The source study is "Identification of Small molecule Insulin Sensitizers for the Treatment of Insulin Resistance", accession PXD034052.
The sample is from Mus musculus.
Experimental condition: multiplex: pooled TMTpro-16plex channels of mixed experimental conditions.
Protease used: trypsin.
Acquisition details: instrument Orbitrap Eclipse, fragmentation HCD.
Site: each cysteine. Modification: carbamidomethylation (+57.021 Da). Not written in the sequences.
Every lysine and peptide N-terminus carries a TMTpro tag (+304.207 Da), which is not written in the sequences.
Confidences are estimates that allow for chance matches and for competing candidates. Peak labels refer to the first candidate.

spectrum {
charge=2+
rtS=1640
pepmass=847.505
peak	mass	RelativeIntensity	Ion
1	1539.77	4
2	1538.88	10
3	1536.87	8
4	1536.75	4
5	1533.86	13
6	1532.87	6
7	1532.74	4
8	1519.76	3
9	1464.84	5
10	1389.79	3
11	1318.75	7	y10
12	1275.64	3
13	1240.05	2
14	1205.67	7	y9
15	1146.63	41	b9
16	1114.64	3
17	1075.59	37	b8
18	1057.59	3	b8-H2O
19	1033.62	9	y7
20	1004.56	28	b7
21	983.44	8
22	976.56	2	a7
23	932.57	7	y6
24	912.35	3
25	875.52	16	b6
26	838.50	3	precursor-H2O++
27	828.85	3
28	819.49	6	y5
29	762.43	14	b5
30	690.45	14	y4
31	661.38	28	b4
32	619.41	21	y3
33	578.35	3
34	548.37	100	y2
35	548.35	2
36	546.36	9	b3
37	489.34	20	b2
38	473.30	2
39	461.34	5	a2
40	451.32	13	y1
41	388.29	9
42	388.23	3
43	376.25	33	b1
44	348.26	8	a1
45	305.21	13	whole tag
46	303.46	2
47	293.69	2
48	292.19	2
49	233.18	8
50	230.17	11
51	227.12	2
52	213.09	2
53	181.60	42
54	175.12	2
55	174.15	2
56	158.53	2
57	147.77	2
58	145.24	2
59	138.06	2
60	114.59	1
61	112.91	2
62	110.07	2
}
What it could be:
1. AIGDTLEAAPK (confidence 0.99)
Protein match: Ubiquitin carboxyl-terminal hydrolase 1 (Usp1, Q8BJQ2)
Precursor neutral mass: 1692.995 Da
Residues whose order the peaks leave open: none